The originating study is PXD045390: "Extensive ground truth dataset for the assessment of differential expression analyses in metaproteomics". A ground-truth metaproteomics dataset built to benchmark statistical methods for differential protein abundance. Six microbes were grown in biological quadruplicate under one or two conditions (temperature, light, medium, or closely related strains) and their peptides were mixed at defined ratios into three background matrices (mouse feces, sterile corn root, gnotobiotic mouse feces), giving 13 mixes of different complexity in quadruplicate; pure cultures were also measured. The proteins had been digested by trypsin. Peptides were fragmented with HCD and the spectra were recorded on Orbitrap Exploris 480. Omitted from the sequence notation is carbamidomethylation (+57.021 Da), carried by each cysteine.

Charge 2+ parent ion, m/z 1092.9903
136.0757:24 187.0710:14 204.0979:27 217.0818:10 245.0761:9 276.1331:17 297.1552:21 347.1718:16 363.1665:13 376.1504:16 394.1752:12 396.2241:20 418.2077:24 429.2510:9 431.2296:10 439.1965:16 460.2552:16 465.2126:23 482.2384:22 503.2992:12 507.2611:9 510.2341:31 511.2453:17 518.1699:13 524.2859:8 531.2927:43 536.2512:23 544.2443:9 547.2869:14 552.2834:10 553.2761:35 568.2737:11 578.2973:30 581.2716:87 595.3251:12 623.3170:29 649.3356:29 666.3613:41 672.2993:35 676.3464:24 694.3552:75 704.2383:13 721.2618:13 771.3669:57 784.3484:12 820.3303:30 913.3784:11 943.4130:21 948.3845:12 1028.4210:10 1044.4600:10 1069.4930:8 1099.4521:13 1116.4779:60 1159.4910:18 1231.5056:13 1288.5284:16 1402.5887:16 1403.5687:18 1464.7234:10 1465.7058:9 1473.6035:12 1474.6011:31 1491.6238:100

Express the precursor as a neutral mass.
2183.966 Da = 2 × (m/z − 1.00728).

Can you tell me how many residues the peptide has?
Peptide length = 21 residues.

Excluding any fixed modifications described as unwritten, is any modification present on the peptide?
No reportable modification.

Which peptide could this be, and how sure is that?
AAYGFALPYDPAQVGDTDENA
Probability: 99%

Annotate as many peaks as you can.
y14 (1491.6238), b6 (581.2716), b7 (694.3552), y11 (1116.4779), a7 (666.3613), int(PYDPAQ) (672.2993), a6 (553.2761), b5 (510.2341), y14-17 (1474.6011), y8 (820.3303), y2 (204.0979), b7-18 (676.3464), imm(Y) (136.0757), a5 (482.2384), int(PAQ) (297.1552), int(PAQV) (396.2241), int(GFA) (276.1331), int(PYD) (376.1504), int(AYGF) (439.1965), y2-17 (187.0710), y7-17 (704.2383), y12 (1231.5056), b4 (363.1665), y7 (721.2618), y11-17 (1099.4521), y14-18 (1473.6035), y9 (948.3845), int(PAQVGD) (568.2737), b14 (1464.7234), int(DT) (217.0818), int(DE) (245.0761), int(FALP) (429.2510), b10 (1069.4930)

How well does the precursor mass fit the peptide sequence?
Expected m/z 1092.9896; deviation +0.6 ppm.

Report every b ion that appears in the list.
b4, b5, b6, b7, b10 and b14.